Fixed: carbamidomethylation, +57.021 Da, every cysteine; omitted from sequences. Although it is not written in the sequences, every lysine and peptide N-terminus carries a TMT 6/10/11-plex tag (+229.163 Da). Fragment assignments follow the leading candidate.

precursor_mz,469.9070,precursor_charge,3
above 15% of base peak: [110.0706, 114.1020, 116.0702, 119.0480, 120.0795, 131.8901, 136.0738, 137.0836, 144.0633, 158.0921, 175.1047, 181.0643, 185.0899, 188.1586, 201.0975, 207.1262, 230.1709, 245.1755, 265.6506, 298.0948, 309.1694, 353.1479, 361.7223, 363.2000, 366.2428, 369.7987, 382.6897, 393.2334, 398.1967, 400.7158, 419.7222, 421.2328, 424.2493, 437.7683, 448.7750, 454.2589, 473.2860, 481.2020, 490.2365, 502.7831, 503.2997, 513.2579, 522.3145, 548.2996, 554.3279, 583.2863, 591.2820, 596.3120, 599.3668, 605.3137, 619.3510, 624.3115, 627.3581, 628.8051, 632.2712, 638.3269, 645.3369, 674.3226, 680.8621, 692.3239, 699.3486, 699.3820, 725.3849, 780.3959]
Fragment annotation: 110.0706 imm(H) | 136.0738 imm(Y) | 158.0921 y1-17 | 230.1709 intact tag | 265.6506 b2^2+ | 309.1694 b3^2+ | 393.2334 b1 | 490.2365 y5 | 591.2820 y6 | 674.3226 y7-18 | 692.3239 y7
ID: YHSVTTSNGGR
How sure: 0.98
Other contenders: -
Formula: C56[13C]4H95N18[15N]O20; Monoisotopic mass: 1406.7105 Da; Precursor error: -8.1 ppm; Backbone bonds with an ion: 6 of 10; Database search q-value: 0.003; Protein match: PBP_domain domain-containing protein (HaLaN_06440, A0A699YL73); Order not shown by the fragments: S7-R11

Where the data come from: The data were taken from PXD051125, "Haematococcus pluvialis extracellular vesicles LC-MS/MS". Conditions of this sample: organism: Haematococcus pluvialis; material: extracellular vesicles from culture medium; treatment: high light (350 µmol/m2/s) and sodium acetate (45 mM) stress; extract: exosome protein extraction kit, tryptic peptides; method: TMT labelling, HPLC fractionation, LC-MS/MS. Digestion protease: trypsin.